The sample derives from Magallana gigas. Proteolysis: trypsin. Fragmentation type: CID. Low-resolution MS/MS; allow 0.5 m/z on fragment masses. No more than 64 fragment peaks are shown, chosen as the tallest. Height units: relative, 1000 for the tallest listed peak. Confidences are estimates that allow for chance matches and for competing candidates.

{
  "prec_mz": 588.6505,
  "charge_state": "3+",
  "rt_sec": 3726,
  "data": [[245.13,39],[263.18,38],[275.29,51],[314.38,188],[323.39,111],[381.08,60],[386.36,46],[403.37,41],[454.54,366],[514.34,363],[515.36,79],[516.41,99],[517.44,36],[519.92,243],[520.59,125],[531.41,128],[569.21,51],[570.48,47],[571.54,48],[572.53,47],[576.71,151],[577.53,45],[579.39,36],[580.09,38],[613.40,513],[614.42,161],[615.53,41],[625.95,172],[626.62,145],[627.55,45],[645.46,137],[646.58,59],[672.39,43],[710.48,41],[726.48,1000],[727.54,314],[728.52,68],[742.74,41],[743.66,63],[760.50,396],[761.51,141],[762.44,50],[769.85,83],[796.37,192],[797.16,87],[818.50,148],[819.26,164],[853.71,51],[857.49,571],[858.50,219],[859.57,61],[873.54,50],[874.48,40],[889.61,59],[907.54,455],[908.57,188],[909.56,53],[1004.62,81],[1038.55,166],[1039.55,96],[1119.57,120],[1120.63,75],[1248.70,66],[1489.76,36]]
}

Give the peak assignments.
mz,ion
275.29,y2
403.37,y3
516.41,y4
645.46,y5
323.39,y5^2+
760.50,y6
907.54,y7
454.54,y7^2+
1038.55,y8
519.92,y8^2+
576.71,y9^2+
625.95,y10^2+
514.34,b4
613.40,b5
726.48,b6
857.49,b7
1004.62,b8
1119.57,b9
1248.70,b10
1489.76,b12
386.36,y3-NH3
889.61,y7-H2O
672.39,b11-H2O^2+
515.36,b4 13C
517.44,y4 13C
614.42,b5 13C
646.58,y5 13C
727.54,b6 13C
761.51,y6 13C
858.50,b7 13C
908.57,y7 13C
1039.55,y8 13C
1120.63,b9 13C

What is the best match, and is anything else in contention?
RIEDVLMFDELQKK (high)

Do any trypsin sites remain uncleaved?
2, namely after R1 and K13.

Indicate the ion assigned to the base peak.
The ion b6 accounts for m/z 726.48: the first 6 residues (RIEDVL), charge 1+.

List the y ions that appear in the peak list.
y2, y3, y4, y5, y6, y7, y8, y9 and y10.